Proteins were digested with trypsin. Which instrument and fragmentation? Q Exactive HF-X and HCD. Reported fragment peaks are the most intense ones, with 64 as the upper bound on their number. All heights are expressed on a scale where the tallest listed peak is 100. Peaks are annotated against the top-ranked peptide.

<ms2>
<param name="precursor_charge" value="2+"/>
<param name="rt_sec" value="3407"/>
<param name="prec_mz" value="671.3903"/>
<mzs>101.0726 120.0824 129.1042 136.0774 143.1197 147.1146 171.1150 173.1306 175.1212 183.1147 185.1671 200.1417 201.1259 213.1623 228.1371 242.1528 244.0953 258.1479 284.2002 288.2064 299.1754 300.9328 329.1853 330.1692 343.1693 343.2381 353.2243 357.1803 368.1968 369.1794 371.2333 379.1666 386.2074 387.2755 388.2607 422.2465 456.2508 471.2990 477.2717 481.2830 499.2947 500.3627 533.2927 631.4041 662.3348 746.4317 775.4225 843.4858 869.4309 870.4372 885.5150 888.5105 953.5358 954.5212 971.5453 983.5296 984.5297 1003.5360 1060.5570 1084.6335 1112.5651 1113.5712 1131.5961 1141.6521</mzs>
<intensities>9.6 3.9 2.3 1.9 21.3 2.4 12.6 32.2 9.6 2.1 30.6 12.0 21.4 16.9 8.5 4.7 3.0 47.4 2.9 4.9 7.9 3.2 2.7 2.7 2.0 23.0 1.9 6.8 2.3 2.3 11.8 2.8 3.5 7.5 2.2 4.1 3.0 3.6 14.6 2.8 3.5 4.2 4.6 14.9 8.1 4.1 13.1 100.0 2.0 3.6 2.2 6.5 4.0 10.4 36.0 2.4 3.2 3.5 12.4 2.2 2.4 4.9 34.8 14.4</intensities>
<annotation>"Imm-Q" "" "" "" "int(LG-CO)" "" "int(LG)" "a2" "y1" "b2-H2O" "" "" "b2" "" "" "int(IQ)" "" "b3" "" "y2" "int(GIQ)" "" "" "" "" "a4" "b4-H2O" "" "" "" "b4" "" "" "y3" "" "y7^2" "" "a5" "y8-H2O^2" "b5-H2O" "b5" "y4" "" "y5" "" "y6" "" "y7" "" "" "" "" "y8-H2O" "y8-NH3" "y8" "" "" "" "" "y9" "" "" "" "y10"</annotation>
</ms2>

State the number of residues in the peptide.
Its length is 12 residues.

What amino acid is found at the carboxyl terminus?
Arginine (R).

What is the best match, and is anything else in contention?
SLGIQPDMIVLR [99%]
Probable second peptide in the scan: VIAGDILEMNLR/2 at m/z 672.38, with b2 213.16, b3 284.20, b5 456.25, y4 533.29, y5 662.33, y6 775.42, y7 888.51, y8 1003.54, y9 1060.56, y10 1131.60